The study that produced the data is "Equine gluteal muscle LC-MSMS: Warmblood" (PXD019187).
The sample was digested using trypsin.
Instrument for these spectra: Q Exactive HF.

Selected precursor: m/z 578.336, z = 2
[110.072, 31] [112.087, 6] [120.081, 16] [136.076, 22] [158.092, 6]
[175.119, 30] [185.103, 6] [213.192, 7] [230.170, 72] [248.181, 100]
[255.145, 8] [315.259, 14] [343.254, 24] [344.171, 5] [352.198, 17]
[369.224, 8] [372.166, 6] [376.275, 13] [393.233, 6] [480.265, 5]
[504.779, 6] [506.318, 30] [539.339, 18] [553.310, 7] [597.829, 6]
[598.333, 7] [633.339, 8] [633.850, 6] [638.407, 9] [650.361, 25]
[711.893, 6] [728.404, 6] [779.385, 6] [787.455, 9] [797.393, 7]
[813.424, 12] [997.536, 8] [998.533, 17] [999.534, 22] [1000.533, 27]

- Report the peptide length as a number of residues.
  It contains 8 residues.

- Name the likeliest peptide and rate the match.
  [TMT6plex]-LYPPSPPR
How sure: confident
Next best: none

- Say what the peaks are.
  230.170	cleaved tag
175.119	y1
506.318	b2
650.361	y6
343.254	b1
136.076	Y immonium
352.198	y3-NH3
315.259	a1
813.424	y7
787.455	b5
255.145	y2-NH3
369.224	y3
633.339	y6-NH3
553.310	y5
158.092	y1-NH3
112.087	R-NH3 immonium

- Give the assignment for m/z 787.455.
  It is b5 at m/z 787.455: the first 5 residues (LYPPS), charge 1+.